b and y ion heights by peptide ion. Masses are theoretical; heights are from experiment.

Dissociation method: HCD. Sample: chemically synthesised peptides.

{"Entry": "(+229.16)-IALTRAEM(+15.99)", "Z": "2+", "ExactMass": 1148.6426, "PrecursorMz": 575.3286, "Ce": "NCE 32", "ms2": {"166.053": [23, "y1"], "295.096": [4, "y2"], "343.254": [32, "b1"], "366.133": [3, "y3"], "392.766": [25, "b5(2+)"], "414.291": [24, "b2"], "428.284": [7, "b6(2+)"], "492.806": [100, "b7(2+)"], "522.234": [2, "y4"], "527.375": [28, "b3"], "623.282": [4, "y5"], "628.423": [15, "b4"], "736.366": [6, "y6"], "807.403": [30, "y7"], "984.604": [3, "b7"]}}

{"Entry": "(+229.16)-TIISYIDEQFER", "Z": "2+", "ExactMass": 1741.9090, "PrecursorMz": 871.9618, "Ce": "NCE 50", "ms2": {"175.119": [62, "y1"], "304.162": [6, "y2"], "331.218": [100, "b1"], "444.302": [60, "b2"], "451.230": [5, "y3"], "557.386": [32, "b3"], "579.289": [9, "y4"], "644.418": [33, "b4"], "708.331": [14, "y5"], "807.481": [6, "b5"], "823.358": [1, "y6"], "1035.592": [3, "b7"]}}

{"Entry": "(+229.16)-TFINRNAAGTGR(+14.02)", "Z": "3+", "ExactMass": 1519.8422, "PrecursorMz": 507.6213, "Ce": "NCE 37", "ms2": {"189.135": [54, "y1"], "246.156": [13, "y2"], "331.218": [26, "b1"], "347.204": [8, "y3"], "404.225": [93, "y4"], "408.725": [12, "y8(2+)"], "431.261": [50, "b5(2+)"], "475.262": [93, "y5"], "478.286": [100, "b2"], "488.282": [25, "b6(2+)"], "522.289": [13, "y10(2+)"], "523.801": [14, "b7(2+)"], "546.299": [69, "y6"], "559.319": [17, "b8(2+)"], "587.830": [23, "b9(2+)"], "591.370": [65, "b3"], "595.823": [43, "y11(2+)"], "638.354": [25, "b10(2+)"], "660.342": [89, "y7"], "666.865": [36, "b11(2+)"], "705.413": [33, "b4"]}}

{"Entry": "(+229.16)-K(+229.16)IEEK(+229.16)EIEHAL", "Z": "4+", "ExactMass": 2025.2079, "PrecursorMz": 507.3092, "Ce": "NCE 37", "ms2": {"132.102": [6, "y1"], "203.139": [5, "y2"], "294.218": [3, "b1(2+)"], "340.198": [2, "y3"], "350.760": [3, "b2(2+)"], "415.281": [4, "b3(2+)"], "439.290": [7, "b5(3+)"], "479.802": [3, "b4(2+)"], "482.304": [48, "b6(3+)"], "519.999": [29, "b7(3+)"], "563.013": [100, "b8(3+)"], "608.699": [7, "b9(3+)"], "722.953": [5, "b6(2+)"], "779.495": [3, "b7(2+)"], "844.016": [6, "b8(2+)"]}}

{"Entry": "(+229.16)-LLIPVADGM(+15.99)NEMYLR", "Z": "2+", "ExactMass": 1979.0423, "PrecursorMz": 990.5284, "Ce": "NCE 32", "ms2": {"175.119": [8, "y1"], "343.254": [62, "b1"], "451.266": [1, "y3"], "456.338": [100, "b2"], "569.422": [81, "b3"], "582.307": [4, "y4"], "706.321": [2, "y12(2+)"], "765.544": [5, "b5"], "825.392": [2, "y6"], "836.581": [3, "b6"], "951.608": [10, "b7"], "1008.629": [1, "b8"], "1029.449": [9, "y8"], "1144.476": [1, "y9"], "1215.513": [1, "y10"], "1411.634": [20, "y12"], "1524.719": [11, "y13"], "1637.803": [8, "y14"], "1805.938": [2, "b14"]}}

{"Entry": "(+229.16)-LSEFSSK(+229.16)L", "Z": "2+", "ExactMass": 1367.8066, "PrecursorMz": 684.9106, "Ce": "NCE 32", "ms2": {"343.254": [55, "b1"], "430.286": [16, "b2"], "559.329": [37, "b3"], "576.392": [12, "y3"], "619.363": [42, "b7(2+)"], "663.424": [32, "y4"], "706.397": [21, "b4"], "793.429": [11, "b5"], "810.492": [46, "y5"], "880.461": [12, "b6"], "939.535": [25, "y6"], "1026.567": [100, "y7"]}}

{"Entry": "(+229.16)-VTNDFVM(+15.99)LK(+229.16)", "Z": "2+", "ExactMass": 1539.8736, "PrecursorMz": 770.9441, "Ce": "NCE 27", "ms2": {"329.239": [62, "b1"], "376.276": [39, "y1"], "430.286": [20, "b2"], "489.360": [22, "y2"], "544.329": [10, "b3"], "636.395": [21, "y3"], "659.356": [100, "b4"], "735.464": [11, "y4"], "806.425": [20, "b5"], "882.532": [48, "y5"], "905.493": [25, "b6"], "997.559": [7, "y6"], "1052.528": [8, "b7"], "1111.602": [6, "y7"], "1165.612": [13, "b8"], "1212.650": [29, "y8"]}}

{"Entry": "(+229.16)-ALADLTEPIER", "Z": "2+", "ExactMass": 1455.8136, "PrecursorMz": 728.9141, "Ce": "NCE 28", "ms2": {"175.119": [46, "y1"], "301.207": [32, "b1"], "304.162": [2, "y2"], "414.291": [27, "b2"], "485.328": [15, "b3"], "514.298": [80, "y4"], "600.355": [100, "b4"], "643.341": [7, "y5"], "713.440": [17, "b5"], "744.389": [10, "y6"], "814.487": [15, "b6"], "857.473": [61, "y7"], "943.530": [59, "b7"], "972.500": [15, "y8"], "1043.537": [17, "y9"], "1153.667": [2, "b9"], "1156.621": [10, "y10"], "1282.709": [10, "b10"]}}

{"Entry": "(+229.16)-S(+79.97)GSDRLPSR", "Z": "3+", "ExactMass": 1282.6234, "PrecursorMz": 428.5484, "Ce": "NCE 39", "ms2": {"175.119": [66, "y1"], "180.106": [13, "y3(2+)"], "236.648": [1, "y4(2+)"], "262.151": [12, "y2"], "314.698": [77, "y5(2+)"], "359.204": [100, "y3"], "372.212": [4, "y6(2+)"], "397.169": [3, "b1"], "406.679": [11, "b5(2+)"], "415.728": [6, "y7(2+)"], "444.238": [12, "y8(2+)"], "463.221": [2, "b6(2+)"], "472.288": [39, "y4"], "656.249": [3, "b4"]}}

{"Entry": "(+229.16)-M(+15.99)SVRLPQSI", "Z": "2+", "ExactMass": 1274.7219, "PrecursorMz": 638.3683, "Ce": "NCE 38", "ms2": {"132.102": [15, "y1"], "219.134": [51, "y2"], "347.193": [9, "y3"], "360.207": [50, "b4(2+)"], "377.206": [20, "b1"], "416.749": [12, "b5(2+)"], "444.245": [100, "y4"], "464.238": [11, "b2"], "465.276": [4, "b6(2+)"], "529.305": [26, "b7(2+)"], "557.329": [24, "y5"], "563.306": [10, "b3"], "572.821": [24, "b8(2+)"], "713.430": [14, "y6"], "719.407": [7, "b4"], "812.499": [99, "y7"], "832.491": [3, "b5"], "899.531": [80, "y8"], "1057.603": [79, "b7"]}}

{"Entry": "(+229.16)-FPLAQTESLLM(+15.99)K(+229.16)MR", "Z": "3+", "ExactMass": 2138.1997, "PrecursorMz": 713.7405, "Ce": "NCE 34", "ms2": {"175.119": [20, "y1"], "306.159": [3, "y2"], "332.212": [5, "y3(2+)"], "377.239": [100, "b1"], "405.730": [2, "y4(2+)"], "462.272": [2, "y5(2+)"], "474.291": [2, "b2"], "562.330": [17, "y7(2+)"], "587.375": [13, "b3"], "658.413": [14, "b4"], "663.417": [10, "y3"], "741.404": [4, "y10(2+)"], "776.923": [4, "y11(2+)"], "786.471": [11, "b5"], "810.453": [3, "y4"], "833.465": [2, "y12(2+)"], "881.991": [61, "y13(2+)"], "887.519": [4, "b6"], "917.531": [3, "b12(2+)"], "923.537": [9, "y5"], "983.051": [6, "b13(2+)"], "1016.561": [5, "b7"], "1103.593": [2, "b8"], "1216.677": [2, "b9"]}}